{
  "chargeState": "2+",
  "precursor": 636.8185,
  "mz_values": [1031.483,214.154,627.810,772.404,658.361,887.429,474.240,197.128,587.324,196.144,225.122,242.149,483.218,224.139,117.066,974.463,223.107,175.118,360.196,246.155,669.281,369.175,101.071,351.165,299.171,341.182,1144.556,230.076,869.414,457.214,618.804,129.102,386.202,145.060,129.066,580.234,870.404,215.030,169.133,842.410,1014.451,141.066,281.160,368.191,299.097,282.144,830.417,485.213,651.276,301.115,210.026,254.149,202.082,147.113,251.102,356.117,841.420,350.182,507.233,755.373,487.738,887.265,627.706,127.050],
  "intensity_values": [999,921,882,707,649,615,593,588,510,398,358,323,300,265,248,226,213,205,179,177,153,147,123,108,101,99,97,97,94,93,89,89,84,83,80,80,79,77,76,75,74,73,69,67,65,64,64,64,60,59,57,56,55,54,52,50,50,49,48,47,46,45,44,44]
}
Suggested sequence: QLGSN(+0.98)NALNNAR
Reliability: very high, 99%
Next best: n/a
Modified residues: deamidation on N5
Elemental formula: C50H85N19O20
Backbone bonds with an ion: 11 of 11
Neutral mass: 1271.622 Da
Residues whose order the peaks leave open: none
Matched peaks: a1 (101.071), GS-CO internal (117.066), GS-H2O internal (127.050), GS internal (145.060), y1 (175.118), N(+0.98)N-CO internal (202.082), a2 (214.154), b2-H2O (224.139), b2-NH3 (225.122), N(+0.98)N internal (230.076), b2 (242.149), y2 (246.155), b3-H2O (281.160), b3-NH3 (282.144), b3 (299.171), N(+0.98)NA internal (301.115), y3 (360.196), b4-H2O (368.191), b4-NH3 (369.175), b4 (386.202), y4-NH3 (457.214), y4 (474.240), b5-H2O (483.218), y9^2 (487.738), y5 (587.324), prec-H2O^2 (627.810), y6 (658.361), b7-NH3 (669.281), y7-NH3 (755.373), y7 (772.404), y8-NH3 (870.404), y8 (887.429), y9 (974.463), y10-NH3 (1014.451), y10 (1031.483), y11 (1144.556)

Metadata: The specimen is from Arabidopsis thaliana. Digestion protease: trypsin. Source instrument: Q Exactive.